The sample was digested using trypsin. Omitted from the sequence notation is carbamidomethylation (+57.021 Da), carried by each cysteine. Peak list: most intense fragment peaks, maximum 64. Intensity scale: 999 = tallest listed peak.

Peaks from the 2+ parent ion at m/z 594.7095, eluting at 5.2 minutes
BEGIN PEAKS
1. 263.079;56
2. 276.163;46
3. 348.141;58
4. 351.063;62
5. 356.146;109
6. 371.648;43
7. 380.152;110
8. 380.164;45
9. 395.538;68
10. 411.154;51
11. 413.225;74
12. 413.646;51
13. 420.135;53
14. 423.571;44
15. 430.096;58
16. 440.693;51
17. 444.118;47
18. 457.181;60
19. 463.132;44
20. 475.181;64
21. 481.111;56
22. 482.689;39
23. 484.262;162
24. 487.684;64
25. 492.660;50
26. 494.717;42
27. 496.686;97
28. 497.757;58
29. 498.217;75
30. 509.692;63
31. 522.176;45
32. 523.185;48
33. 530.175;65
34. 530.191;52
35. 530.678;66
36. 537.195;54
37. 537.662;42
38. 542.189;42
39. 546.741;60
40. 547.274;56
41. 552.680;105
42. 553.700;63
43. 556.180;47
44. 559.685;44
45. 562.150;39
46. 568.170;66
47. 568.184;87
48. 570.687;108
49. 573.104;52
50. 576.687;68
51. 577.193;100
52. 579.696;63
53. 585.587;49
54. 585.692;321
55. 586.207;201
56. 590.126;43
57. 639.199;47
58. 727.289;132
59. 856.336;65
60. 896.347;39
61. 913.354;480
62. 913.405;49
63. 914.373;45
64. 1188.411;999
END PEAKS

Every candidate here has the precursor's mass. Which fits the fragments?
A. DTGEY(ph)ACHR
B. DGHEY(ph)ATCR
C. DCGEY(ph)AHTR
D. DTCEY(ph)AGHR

Answer: C
Series b and y, matched ions: 1 for A, 1 for B, 8 for C and 1 for D.

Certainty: 99%
Fragment matches: 276.163 [y2 +TR], 413.225 [y3 +H], 484.262 [y4 +A], 727.289 [y5 +Y(ph)], 856.336 [y6 +E], 913.354 [y7 +G], 457.181 [y7^2], 537.195 [y8^2 +C], 444.118 [b4-H2O], 1188.411 [precursor], 590.126 [internal CGEY(ph)]